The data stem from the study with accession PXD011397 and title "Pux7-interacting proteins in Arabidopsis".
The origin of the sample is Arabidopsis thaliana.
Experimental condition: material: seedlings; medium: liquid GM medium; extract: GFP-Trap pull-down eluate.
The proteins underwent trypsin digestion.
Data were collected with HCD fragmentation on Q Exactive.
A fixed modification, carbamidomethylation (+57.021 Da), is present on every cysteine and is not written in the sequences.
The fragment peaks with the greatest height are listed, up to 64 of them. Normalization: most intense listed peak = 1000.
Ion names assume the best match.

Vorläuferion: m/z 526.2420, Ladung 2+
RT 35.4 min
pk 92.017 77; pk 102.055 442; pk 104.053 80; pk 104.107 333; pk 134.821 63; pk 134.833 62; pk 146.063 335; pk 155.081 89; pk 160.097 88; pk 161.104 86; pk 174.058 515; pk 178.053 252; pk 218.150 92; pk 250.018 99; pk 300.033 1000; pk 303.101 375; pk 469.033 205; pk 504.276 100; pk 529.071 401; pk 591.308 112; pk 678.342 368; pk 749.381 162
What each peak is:
218.150  y2 +AK
504.276  y5 +SAQ
591.308  y6 +S
678.342  y7 +S
749.381  y8 +A
174.058  b1 +(+42.01)-M
303.101  b2 +E
146.063  a1
102.055  Imm-E
104.053  Imm-M
What it could be: {"(+42.01)-MEASSSAQAK": "99%"}
Error: +4.1 ppm; Cleavages seen: 6 of 9; Observed mass: 1050.469 Da; Order taken from the database: S6-Q8, A9-K10